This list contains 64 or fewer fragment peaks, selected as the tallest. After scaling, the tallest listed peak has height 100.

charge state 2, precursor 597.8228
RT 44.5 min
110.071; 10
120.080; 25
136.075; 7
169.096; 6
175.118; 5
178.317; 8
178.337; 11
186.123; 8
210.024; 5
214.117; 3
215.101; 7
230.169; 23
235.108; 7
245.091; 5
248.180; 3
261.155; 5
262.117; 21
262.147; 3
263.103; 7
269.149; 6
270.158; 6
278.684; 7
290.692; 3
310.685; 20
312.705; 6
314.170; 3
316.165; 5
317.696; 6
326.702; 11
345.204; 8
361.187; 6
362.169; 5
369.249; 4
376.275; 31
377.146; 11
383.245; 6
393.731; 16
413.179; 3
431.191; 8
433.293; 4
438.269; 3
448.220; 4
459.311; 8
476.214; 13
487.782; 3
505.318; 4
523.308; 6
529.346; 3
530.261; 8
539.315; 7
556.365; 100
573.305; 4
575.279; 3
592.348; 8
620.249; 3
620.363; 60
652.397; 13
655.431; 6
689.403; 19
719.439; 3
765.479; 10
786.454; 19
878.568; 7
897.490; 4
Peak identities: 120.080 [imm F], 215.101 [b_2], 230.169 [cleaved tag], 361.187 [internal-FNV], 362.169 [b_3], 376.275 [y_1], 377.146 [internal-DFN], 448.220 [a_4], 459.311 [y_2-CH4SO], 476.214 [b_4], 523.308 [y_2], 556.365 [y_3-CH4SO], 575.279 [b_5], 620.363 [y_3], 655.431 [y_4-CH4SO], 719.439 [y_4]
Peptide call: VDFNVPM[Oxidation]K[TMT6plex]
Conf.: 99%
Molecular formula: C51[13C]4H88N11[15N]O15S; Theoretical neutral mass: 1193.6317 Da; Explained intensity: 47%; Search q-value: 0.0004; Measured neutral mass: 1193.631 Da

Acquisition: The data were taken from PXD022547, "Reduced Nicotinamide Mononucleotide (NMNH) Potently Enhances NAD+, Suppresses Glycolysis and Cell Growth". The sample is from Homo sapiens. The study tests whether reduced nicotinamide mononucleotide (NMNH) raises NAD+ and NADH more strongly than NMN and how it affects glycolysis, the TCA cycle and cell growth. Proteomics of human cultured cells treated with NMNH or control used TMT sixplex labelling, so each run holds a mix of conditions, apparently split into HPLC fractions. Sample conditions: material: cultured cells. Protease used: trypsin. Recorded with HCD fragmentation (instrument: Orbitrap Fusion Lumos).